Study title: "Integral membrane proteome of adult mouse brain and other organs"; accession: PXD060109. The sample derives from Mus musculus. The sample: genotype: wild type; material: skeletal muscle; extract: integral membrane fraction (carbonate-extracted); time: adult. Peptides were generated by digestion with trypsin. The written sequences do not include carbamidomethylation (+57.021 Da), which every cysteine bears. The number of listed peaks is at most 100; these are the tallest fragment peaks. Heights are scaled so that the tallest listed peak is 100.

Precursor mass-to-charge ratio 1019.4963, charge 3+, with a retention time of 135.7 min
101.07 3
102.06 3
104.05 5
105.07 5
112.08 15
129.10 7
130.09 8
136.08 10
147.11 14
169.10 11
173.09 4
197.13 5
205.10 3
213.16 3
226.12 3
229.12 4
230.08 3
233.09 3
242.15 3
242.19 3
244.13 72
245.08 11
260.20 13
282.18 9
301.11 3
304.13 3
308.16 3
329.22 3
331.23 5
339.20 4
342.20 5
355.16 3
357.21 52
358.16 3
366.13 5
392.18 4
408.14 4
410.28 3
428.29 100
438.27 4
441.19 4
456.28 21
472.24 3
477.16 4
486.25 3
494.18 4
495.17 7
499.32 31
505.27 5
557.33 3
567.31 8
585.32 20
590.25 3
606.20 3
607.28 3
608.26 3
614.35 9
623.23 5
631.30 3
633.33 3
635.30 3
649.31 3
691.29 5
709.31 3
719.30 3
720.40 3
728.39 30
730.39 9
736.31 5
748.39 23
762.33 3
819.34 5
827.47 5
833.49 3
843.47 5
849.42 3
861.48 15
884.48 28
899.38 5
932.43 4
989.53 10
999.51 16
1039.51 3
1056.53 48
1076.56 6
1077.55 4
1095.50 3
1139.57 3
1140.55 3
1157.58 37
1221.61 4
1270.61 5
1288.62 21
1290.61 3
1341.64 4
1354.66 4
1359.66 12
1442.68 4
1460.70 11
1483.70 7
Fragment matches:
m/z 101.07: imm Q
m/z 102.06: imm E
m/z 104.05: imm M
m/z 129.10: y1-H2O
m/z 130.09: y1-NH3
m/z 136.08: imm Y
m/z 147.11: y1
m/z 169.10: AP internal
m/z 173.09: TA internal
m/z 205.10: MT-CO internal
m/z 213.16: IV internal
m/z 226.12: b2-H2O
m/z 229.12: VE internal
m/z 230.08: ND internal
m/z 233.09: MT internal
m/z 242.15: LQ internal
m/z 242.19: y2-H2O
m/z 244.13: b2
m/z 245.08: DE internal
m/z 260.20: y2
m/z 282.18: PAL internal
m/z 301.11: NDA internal
m/z 304.13: TAM internal
m/z 329.22: a3
m/z 331.23: y3
m/z 339.20: b3-H2O
m/z 342.20: IVE internal
m/z 355.16: DAPA internal
m/z 357.21: b3
m/z 358.16: DEI internal
m/z 366.13: SYD internal
m/z 392.18: VEY internal
m/z 408.14: YDE internal
m/z 410.28: y4-H2O
m/z 428.29: y4
m/z 438.27: b4-H2O
m/z 456.28: b4
m/z 495.17: SYDE internal
m/z 499.32: y5
m/z 505.27: IVEY internal
m/z 557.33: a5
m/z 567.31: b5-H2O
m/z 585.32: b5
m/z 614.35: y6
m/z 728.39: y7
m/z 748.39: b6
m/z 827.47: y8
m/z 849.42: b14^2
m/z 861.48: b7
m/z 884.48: y9
m/z 989.53: b8
m/z 999.51: y10
m/z 1039.51: y11-NH3
m/z 1056.53: y11
m/z 1076.56: b9
m/z 1139.57: y12-H2O
m/z 1140.55: y12-NH3
m/z 1157.58: y12
m/z 1221.61: b10-H2O
m/z 1270.61: y13-H2O
m/z 1288.62: y13
m/z 1341.64: y14-H2O
m/z 1354.66: b11
m/z 1359.66: y14
m/z 1460.70: y15
m/z 1483.70: b12
Putative peptide: SK(fo)IVEYLQSYDEITAMTGDGVNDAPALK
Confidence in the match: 75%
Next best: (fo)-SKIVEYLQSYDEITAMTGDGVNDAPALK, 10%
Localization is not certain.
From protein: Sarcoplasmic/endoplasmic reticulum calcium ATPase 1 (Atp2a1, Q8R429)